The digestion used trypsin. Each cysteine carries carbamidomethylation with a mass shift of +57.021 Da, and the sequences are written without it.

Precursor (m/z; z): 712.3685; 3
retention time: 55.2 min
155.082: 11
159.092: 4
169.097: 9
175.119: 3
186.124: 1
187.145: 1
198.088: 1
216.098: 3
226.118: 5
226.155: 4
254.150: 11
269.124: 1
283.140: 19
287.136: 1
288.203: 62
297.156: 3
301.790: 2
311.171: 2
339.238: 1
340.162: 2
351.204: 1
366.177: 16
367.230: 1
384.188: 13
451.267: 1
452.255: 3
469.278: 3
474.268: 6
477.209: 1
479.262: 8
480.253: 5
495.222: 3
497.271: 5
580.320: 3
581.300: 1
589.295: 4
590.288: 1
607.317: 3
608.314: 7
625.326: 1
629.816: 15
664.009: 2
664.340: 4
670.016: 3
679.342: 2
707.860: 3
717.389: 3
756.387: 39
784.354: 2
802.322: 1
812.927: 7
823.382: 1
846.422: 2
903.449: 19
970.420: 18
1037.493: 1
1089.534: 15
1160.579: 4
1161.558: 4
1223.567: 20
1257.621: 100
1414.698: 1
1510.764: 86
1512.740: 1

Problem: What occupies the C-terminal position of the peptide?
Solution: Arginine (R)

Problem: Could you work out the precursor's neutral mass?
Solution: 2134.084 Da, obtained as 3 × (m/z − 1.00728).

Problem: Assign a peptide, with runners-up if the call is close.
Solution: GAPANTIPGVPAWGEKDADLR (0.98)

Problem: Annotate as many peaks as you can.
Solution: int. PG = 155.082, imm(W) = 159.092, int. AP = 169.097, y1 = 175.119, int. NT-H2O = 198.088, int. NT = 216.098, b3 = 226.118, int. PGV = 254.150, int. ANT-H2O = 269.124, int. PAN = 283.140, int. ANT = 287.136, y2 = 288.203, b4 = 297.156, int. PGVP = 351.204, int. PANT = 384.188, y4 = 474.268, b6-NH3 = 495.222, int. PANTI = 497.271, y5 = 589.295, b7-H2O = 607.317, b7 = 625.326, y6 = 717.389, y7 = 846.422, y8 = 903.449, y9 = 1089.534, y10 = 1160.579, y11 = 1257.621, y14 = 1510.764

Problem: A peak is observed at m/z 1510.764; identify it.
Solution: The ion observed at m/z 1510.764 is y14. It represents the last 14 residues (PGVPAWGEKDADLR), charge 1+.